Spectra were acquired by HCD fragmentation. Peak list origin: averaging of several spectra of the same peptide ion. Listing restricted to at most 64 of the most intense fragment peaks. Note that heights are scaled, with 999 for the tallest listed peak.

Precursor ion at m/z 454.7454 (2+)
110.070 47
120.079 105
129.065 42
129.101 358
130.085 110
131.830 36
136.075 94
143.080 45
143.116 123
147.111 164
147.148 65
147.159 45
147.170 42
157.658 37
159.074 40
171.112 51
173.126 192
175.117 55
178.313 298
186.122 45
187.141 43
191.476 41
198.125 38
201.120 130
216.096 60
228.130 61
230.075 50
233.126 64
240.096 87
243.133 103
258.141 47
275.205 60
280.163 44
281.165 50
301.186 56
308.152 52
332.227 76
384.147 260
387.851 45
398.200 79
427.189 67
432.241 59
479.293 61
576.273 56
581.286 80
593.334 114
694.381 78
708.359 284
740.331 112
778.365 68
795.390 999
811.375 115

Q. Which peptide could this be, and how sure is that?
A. ISDNFGKK
Estimated confidence: confident, 99%
Competing matches: n/a

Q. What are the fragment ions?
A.
* 147.111 = y(1)+
* 275.205 = y(2)+
* 332.227 = y(3)+
* 479.293 = y(4)+
* 593.334 = y(5)+
* 708.359 = y(6)+
* 795.390 = y(7)+
* 398.200 = y(7)++
* 201.120 = b(2)+
* 129.101 = y(1)-H2O+
* 130.085 = y(1)-NH3+
* 778.365 = y(7)-NH3+
* 173.126 = a(2)+
* 186.122 = internal GK
* 230.075 = internal DN
* 120.079 = imm. F

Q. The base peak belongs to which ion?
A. The peak at m/z 795.390 is y(7)+: the last 7 residues (SDNFGKK), charge 1+.

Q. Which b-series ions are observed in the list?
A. b2.

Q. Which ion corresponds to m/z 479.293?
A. m/z: 479.293 | Ion: y(4)+ | Description: the last 4 residues (FGKK), charge 1+

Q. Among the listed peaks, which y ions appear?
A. y1, y2, y3, y4, y5, y6 and y7.